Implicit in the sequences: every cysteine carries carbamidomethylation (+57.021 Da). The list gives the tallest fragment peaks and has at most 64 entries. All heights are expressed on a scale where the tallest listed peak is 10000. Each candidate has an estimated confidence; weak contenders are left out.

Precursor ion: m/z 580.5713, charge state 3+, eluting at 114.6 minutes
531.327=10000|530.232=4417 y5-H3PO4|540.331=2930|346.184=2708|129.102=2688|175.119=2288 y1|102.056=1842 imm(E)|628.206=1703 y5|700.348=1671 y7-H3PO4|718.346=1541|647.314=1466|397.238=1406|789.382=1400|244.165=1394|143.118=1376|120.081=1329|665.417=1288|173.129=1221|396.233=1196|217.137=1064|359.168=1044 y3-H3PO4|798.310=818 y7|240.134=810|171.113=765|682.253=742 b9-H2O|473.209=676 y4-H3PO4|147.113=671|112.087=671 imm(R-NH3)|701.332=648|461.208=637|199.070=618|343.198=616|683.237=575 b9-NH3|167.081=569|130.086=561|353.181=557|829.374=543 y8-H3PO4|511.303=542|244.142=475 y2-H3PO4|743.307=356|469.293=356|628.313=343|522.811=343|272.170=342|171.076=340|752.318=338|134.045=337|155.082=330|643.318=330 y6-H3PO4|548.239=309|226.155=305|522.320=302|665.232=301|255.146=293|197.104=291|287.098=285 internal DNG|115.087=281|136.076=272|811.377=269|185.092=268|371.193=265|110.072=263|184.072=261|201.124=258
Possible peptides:
1) GGGGGQDNGLEGLGNDS[Phospho]R [probable]
Modifications: phosphorylation on S17; Theoretical neutral mass: 1738.6908 Da; Precursor error: +0.7 ppm; Cleavages seen: 3 of 17; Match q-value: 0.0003; Organism: Homo sapiens; Neutral mass: 1738.692 Da; Stretches of unproven order: G1-E11, G12-L13, G14-S17

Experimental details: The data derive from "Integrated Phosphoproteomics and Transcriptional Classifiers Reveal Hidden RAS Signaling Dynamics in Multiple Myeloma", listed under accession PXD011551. Sampled organism(s): Homo sapiens. Digestion: trypsin. Instrument: Q Exactive Plus (fragmentation by HCD).